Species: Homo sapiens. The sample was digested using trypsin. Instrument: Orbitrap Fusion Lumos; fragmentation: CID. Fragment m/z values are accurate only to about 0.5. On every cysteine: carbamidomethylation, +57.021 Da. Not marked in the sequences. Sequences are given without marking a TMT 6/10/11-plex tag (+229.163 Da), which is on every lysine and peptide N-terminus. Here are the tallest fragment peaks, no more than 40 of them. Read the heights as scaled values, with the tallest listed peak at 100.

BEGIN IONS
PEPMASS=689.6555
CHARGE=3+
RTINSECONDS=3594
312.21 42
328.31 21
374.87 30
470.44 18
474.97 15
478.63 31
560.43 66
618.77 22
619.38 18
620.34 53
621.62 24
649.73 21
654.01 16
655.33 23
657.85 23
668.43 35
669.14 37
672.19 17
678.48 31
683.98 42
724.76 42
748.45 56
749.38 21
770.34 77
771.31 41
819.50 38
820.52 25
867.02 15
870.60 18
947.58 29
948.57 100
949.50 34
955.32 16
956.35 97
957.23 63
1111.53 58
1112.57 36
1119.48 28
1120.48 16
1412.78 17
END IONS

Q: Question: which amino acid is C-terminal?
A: Arginine, R.

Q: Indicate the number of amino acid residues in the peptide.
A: Number of residues: 15.

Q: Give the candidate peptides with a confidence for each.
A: YQVAGAEYWDNNDHR (high, 99%)

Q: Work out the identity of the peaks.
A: 312.21 = y2, 655.33 = y5, 328.31 = y5²⁺, 770.34 = y6, 956.35 = y7, 478.63 = y7²⁺, 1119.48 = y8, 560.43 = y8²⁺, 724.76 = y12²⁺, 620.34 = b3, 748.45 = b5, 374.87 = b5²⁺, 819.50 = b6, 948.57 = b7, 474.97 = b7²⁺, 1111.53 = b8, 649.73 = b9²⁺, 1412.78 = b10, 683.98 = p-H2O³⁺, 749.38 = b5+i, 771.31 = y6+i, 820.52 = b6+i, 949.50 = b7+i, 957.23 = y7+i, 1112.57 = b8+i, 1120.48 = y8+i

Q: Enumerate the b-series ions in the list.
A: b3, b5, b6, b7, b8, b9 and b10.